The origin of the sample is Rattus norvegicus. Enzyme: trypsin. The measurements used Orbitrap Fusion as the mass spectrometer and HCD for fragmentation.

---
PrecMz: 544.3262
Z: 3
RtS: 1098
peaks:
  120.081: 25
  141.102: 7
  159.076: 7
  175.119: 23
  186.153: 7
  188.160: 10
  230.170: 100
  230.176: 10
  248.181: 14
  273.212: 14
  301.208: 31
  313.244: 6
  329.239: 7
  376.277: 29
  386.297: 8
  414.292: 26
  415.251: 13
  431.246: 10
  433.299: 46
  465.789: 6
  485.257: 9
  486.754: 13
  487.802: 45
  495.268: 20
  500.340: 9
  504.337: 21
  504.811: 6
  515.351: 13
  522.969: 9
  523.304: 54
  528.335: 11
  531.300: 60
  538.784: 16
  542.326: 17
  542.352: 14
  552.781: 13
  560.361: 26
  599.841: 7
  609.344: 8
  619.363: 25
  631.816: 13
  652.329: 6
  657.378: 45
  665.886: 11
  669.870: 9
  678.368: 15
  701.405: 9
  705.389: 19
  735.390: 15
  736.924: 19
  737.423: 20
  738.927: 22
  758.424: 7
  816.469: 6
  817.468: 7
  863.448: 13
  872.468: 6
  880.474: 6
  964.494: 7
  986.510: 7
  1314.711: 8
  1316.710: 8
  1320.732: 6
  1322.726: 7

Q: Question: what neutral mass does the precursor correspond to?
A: 1629.957 Da, obtained as 3 × (m/z − 1.00728).

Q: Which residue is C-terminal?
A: Residue: arginine (R).

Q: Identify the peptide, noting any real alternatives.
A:
  [TMT6plex]-AIQDTNNLK[TMT6plex]R	very high

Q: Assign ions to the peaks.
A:
mz,ion
175.119,y1
487.802,y6^2
609.344,y8^2
665.886,y9^2
301.208,b1
414.292,b2
542.352,b3
657.378,b4
758.424,b5
872.468,b6
986.510,b7
515.351,y2-17
273.212,a1
386.297,a2
230.170,cleaved tag

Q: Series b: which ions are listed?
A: b1, b2, b3, b4, b5, b6 and b7.